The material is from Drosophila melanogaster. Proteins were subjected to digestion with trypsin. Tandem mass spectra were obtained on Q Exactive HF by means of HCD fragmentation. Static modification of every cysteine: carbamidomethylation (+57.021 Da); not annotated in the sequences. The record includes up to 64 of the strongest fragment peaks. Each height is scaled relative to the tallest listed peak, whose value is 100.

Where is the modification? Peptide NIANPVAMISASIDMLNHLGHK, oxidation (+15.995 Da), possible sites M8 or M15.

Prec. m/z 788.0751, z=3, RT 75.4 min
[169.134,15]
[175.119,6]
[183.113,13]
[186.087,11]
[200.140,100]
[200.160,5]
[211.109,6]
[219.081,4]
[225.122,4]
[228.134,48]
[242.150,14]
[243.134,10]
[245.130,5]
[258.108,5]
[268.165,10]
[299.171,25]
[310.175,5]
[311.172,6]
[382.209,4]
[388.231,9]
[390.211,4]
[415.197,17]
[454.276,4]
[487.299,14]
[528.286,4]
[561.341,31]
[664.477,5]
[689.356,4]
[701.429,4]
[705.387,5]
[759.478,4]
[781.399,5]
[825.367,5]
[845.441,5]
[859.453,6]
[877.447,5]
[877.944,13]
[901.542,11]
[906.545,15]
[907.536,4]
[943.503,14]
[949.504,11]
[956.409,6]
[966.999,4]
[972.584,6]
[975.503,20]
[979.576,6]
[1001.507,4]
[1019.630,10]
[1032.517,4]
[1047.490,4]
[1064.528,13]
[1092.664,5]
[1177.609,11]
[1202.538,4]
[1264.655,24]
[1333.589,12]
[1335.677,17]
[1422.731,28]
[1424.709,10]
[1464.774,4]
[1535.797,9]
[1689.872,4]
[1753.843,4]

M8 is the modified position, so the peptide reads NIANPVAM[Oxidation]ISASIDMLNHLGHK. Localization to M8 is in line with y9 at 1064.528, y12 at 1335.677 and y13 at 1422.731; localization to M15 is not.

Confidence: 99%
Annotated peaks: a2 (200.14); b2 (228.13); y13 (1422.73); b3 (299.17); y11 (1264.66); y18 2+ (975.50); y12 (1335.68); internal-PVAM[Oxidation] (415.20); y18-CH4SO 2+ (943.50); y9 (1064.53); internal-AN (186.09); y10 (1177.61); y8 (949.50); internal-PVA (268.17); y14 (1535.80); internal-NPV (311.17); b2-NH3 (211.11); y6 (705.39); y16 2+ (877.45); y16-CH4SO 2+ (845.44); internal-ML (245.13); internal-ANPV (382.21); y19 2+ (1032.52); y18-NH3 2+ (967.00); internal-PVAM[Oxidation]I (528.29); y16 (1753.84); y4 (454.28); y9-NH3 (1047.49); internal-AM[Oxidation] (219.08); y16-CH4SO (1689.87)